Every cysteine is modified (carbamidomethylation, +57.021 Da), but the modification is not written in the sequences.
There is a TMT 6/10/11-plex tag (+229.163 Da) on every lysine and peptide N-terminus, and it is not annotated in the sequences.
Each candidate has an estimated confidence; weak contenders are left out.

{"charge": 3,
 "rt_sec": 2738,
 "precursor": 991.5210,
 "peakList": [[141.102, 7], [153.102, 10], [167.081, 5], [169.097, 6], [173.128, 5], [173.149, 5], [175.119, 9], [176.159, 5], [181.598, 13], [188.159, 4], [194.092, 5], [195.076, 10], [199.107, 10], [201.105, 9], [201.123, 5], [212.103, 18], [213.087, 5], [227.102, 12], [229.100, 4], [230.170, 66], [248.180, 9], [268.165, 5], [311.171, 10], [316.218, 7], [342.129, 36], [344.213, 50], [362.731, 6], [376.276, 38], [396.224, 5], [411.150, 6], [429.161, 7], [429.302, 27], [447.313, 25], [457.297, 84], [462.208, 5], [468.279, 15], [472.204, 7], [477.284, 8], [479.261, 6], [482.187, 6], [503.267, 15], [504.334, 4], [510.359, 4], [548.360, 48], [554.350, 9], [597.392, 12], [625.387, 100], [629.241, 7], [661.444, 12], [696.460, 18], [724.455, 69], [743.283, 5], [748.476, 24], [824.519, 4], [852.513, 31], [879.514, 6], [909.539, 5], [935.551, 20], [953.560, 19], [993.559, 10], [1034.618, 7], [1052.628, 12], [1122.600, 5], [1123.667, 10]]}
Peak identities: 376.276 y1 | 447.313 y2 | 548.360 y3 | 661.444 y4 | 748.476 y5 | 879.514 y6 | 993.559 y7 | 1122.600 y8 | 344.213 b1 | 457.297 b2 | 554.350 b3 | 625.387 b4 | 724.455 b5 | 852.513 b6 | 953.560 b7 | 1052.628 b8 | 1123.667 b9 | 935.551 b7-H2O | 1034.618 b8-H2O | 316.218 a1 | 429.302 a2 | 597.392 a4 | 696.460 a5 | 824.519 a6 | 141.102 PA-CO internal | 169.097 PA internal | 173.128 TV-CO internal | 199.107 PE-CO internal | 201.105 PM-CO internal | 201.123 TV internal | 227.102 PE internal | 229.100 PM internal | 268.165 PAV internal | 342.129 PED internal | 396.224 PAVQ internal | 429.161 PEDS internal | 629.241 PEDSAE internal | 230.170 intact tag
Best match: NLPAVQTVAPMPEDSAENMSITAK
Assignment confidence: confident, 99%
Also possible: none found
Calculated monoisotopic mass: 2971.5400 Da
Precursor error: +0.4 ppm
Bond coverage: 17 of 23
Protein: Neurobeachin (Nbea, A0A8I6AP41)
Organism: Rattus norvegicus
Neutral mass: 2971.541 Da
Order not shown by the fragments: P10-A16

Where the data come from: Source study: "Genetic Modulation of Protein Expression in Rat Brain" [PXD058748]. The sample was obtained from Rattus norvegicus. Experimental condition: material: whole brain. The proteins were cleaved with trypsin. Spectra from Orbitrap Fusion, fragmentation method HCD.